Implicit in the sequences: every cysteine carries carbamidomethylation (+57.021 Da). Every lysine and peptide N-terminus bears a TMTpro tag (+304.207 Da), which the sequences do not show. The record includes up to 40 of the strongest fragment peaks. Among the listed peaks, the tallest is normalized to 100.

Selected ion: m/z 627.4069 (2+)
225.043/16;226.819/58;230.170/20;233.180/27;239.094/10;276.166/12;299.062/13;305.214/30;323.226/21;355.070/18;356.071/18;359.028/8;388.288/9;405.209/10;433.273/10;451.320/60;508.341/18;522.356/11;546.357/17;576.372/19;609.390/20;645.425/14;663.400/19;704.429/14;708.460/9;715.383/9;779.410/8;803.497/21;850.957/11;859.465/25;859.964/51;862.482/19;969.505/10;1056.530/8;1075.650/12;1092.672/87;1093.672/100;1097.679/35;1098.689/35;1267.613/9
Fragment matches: 451.320 [y1+] | 508.341 [y2+] | 609.390 [y3+] | 708.460 [y4+] | 433.273 [b2+] | 546.357 [b3+] | 645.425 [b4+] | 803.497 [b6+] | 305.214 [whole tag]
Possible identities:
1. GAIVTGK	0.99
Mods: only the fixed ones
Theoretical neutral mass: 1252.8000 Da
Matched intensity: 22%
Bond coverage: 5 of 6
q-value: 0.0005
Stretches of unproven order: G1-A2

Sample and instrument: enzyme=trypsin. Tandem mass spectra were obtained on Orbitrap Fusion Lumos.